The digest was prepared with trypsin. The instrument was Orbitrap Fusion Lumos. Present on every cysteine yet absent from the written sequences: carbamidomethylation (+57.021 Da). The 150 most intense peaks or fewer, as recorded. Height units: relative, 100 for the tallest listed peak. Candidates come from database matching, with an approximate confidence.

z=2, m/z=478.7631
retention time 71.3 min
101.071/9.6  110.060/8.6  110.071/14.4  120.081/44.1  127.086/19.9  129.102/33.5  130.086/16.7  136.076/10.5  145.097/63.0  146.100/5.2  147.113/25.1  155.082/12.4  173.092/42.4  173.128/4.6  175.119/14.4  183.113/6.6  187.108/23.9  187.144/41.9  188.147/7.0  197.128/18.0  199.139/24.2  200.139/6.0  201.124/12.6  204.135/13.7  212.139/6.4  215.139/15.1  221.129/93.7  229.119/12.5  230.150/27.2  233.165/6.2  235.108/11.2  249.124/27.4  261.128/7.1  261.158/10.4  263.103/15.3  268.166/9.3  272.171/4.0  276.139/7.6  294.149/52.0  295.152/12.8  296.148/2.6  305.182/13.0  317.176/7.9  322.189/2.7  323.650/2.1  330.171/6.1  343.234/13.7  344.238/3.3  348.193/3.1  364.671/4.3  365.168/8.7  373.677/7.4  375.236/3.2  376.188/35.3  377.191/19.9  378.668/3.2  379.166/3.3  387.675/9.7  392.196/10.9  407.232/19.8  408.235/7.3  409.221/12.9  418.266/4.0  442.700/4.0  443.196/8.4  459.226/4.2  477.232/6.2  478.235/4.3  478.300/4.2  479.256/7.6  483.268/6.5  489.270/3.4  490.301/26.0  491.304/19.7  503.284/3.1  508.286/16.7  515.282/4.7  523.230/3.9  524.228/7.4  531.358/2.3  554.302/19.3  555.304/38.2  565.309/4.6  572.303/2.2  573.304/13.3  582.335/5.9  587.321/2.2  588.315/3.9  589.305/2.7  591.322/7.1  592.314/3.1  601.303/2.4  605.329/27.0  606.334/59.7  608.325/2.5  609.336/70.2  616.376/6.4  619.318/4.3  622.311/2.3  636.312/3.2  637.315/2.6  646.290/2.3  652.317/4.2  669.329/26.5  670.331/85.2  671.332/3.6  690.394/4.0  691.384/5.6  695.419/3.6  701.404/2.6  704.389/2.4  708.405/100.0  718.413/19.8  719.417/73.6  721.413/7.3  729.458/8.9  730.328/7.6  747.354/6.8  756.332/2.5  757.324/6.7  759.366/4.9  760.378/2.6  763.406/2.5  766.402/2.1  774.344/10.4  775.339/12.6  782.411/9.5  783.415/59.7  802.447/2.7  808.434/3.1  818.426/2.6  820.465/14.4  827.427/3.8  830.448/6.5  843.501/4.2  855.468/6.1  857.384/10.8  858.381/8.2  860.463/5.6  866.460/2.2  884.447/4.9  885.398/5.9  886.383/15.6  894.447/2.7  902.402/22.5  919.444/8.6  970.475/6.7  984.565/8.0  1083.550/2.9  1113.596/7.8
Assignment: TFVTVSFR, probability 0.99
Modifications: none | Mass error: -1.1 ppm | Matched intensity: 21% | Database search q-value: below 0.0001 | Measured neutral mass: 955.512 Da | Residues the ladder does not order: none
Ions assigned: 120.081 imm(F), 175.119 y1, 221.129 a2, 249.124 b2, 322.189 y2, 348.193 b3, 392.196 y3-NH3, 409.221 y3, 508.286 y4, 591.322 y5-H2O, 592.314 y5-NH3, 609.336 y5, 690.394 y6-H2O, 691.384 y6-NH3, 708.405 y6, 782.411 b7, 855.468 y7